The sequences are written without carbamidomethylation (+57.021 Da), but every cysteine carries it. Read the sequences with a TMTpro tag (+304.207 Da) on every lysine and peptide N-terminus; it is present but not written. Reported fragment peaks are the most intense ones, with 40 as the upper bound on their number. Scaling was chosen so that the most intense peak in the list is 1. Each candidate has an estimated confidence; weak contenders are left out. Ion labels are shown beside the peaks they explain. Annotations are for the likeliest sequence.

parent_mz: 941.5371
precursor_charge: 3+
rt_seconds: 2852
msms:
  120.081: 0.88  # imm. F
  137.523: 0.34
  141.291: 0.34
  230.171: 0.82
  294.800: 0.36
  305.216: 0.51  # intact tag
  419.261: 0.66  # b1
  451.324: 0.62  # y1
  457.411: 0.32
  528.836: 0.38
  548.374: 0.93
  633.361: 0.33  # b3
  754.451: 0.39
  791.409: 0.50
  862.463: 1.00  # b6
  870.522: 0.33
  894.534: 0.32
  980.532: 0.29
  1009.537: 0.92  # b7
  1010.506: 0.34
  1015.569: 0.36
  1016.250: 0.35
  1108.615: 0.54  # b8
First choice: NVDGTAFVIFGVQDGDKK
Confidence: 90%
Mods: only the fixed ones
Elemental formula: C109[13C]21H207N25[15N]6O37
Theoretical neutral mass: 2821.5796 Da
Mass error: +3.5 ppm
Protein: Complement C3 (C3, P01027)
Organism: Mus musculus
Neutral mass: 2821.589 Da

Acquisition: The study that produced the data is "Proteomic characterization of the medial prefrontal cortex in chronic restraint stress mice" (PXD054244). The sample was obtained from Mus musculus. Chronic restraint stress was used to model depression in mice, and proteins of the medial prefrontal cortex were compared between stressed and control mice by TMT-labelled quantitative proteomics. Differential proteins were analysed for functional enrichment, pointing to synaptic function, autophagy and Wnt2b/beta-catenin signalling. Sample conditions: material: medial prefrontal cortex. The digestion used trypsin. What were the spectra measured on? Orbitrap Fusion Lumos.